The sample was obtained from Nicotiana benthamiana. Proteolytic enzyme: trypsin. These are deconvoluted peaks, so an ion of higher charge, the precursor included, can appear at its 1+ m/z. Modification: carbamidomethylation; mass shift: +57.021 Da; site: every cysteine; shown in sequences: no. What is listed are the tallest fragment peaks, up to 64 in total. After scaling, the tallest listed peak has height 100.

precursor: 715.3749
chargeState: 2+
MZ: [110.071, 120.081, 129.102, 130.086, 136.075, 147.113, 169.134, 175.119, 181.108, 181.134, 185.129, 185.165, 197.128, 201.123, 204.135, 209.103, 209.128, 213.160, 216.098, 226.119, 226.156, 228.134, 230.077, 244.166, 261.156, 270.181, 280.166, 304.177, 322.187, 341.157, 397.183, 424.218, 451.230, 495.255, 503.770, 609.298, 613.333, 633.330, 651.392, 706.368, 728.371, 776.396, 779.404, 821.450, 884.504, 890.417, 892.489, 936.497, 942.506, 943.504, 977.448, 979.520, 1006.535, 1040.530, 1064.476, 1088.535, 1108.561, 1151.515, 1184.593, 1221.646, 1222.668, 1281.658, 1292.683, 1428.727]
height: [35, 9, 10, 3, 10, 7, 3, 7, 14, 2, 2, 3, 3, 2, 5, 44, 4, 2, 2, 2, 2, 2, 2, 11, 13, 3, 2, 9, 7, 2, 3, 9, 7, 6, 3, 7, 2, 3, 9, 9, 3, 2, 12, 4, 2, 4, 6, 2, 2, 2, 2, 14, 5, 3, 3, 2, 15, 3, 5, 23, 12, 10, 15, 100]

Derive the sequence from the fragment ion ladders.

Precursor m/z 715.3749 at 2+ works out to 1428.735 Da neutral mass.

Reading the y ions from the C-terminus, with water plus a proton (19.018) as the start:
y1 147.113: +128.095 = K
y2 204.135: +57.022 = G
y3 261.156: +57.021 = G
y4 424.218: +163.062 = Y
y5 495.255: +71.037 = A
y6 609.298: +114.043 = N
y8 779.404: +170.106 = a mass that would fit A + V, or G + L/I
y9 892.489: +113.085 = L/I
y10 979.520: +87.031 = S
y11 1108.561: +129.041 = E
y12 1221.646: +113.085 = L/I
y13 1292.683: +71.037 = A
The last y ion falls 137.06 short of MH+, which corresponds to H

Reading the b ions from the N-terminus, with a proton (1.007) as the start:
b2 209.103: +208.096 = a mass that would fit A + H
b3 322.187: +113.084 = L/I
b4 451.230: +129.043 = E
b? 821.450: +370.220 = a gap (residues unknown)
b? 1006.535: +185.085 = a mass that would fit A + N, or G + Q

That gives HALESL[170.106 Da]NAYGGK; these steps do not settle the rest. Mass does not tell L from I, so L stands for either.

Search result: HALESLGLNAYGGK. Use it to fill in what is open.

170.106 Da is GL, whose residues add up to 170.106.
Peptide mass: 1428.736 Da (calculated).

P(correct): 99%
Fragment matches: {"147.113": "y1+", "204.135": "y2+", "261.156": "y3+", "424.218": "y4+", "495.255": "y5+", "609.298": "y6+", "779.404": "y8+", "892.489": "y9+", "979.520": "y10+", "1108.561": "y11+", "1221.646": "y12+", "1292.683": "y13+", "209.103": "b2+", "322.187": "b3+", "451.230": "b4+", "821.450": "b8+", "1006.535": "b10+", "503.770": "b10++", "129.102": "y1-H2O+", "130.086": "y1-NH3+", "304.177": "b3-H2O+", "633.330": "b6-H2O+", "181.108": "a2+", "706.368": "parent-H2O++", "185.129": "AL internal", "201.123": "SL internal", "228.134": "LN internal", "110.071": "H immonium", "136.075": "Y immonium"}